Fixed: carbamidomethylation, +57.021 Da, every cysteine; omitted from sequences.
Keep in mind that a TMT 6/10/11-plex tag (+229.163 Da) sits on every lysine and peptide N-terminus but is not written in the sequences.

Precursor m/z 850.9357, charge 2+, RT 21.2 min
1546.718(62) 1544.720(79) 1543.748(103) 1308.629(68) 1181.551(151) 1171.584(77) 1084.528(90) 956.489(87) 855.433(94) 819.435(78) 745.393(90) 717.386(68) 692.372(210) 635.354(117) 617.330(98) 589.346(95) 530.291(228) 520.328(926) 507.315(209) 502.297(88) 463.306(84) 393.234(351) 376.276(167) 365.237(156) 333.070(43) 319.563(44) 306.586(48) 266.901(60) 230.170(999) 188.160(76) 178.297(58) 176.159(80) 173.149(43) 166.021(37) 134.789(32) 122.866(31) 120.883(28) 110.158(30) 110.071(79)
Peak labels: {"y1": 376.276, "y2": 463.306, "y3": 520.328, "y4": 635.354, "y5": 692.372, "y6": 855.433, "y7": 956.489, "y8": 1084.528, "y9": 1171.584, "y10": 1308.629, "b1": 393.234, "b2": 530.291, "b3": 617.330, "b4": 745.393, "b8": 1181.551, "a1": 365.237, "a2": 502.297, "a4": 717.386, "immonium H": 110.071, "cleaved tag": 230.170}
Likeliest peptide: YHSQTYGN(+0.98)GSK, 0.99
Elemental formula: C69[13C]8H115N17[15N]2O24; Precursor error: -0.2 ppm

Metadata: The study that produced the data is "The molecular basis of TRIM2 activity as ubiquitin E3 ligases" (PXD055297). The study covers Homo sapiens and Mus musculus. Recorded for this sample: method: TMT isobaric labelling, high pH reversed-phase fractionation, nanoLC-MS/MS DDA; fraction: fraction 10. Digestion was done with trypsin. Fragmentation = HCD.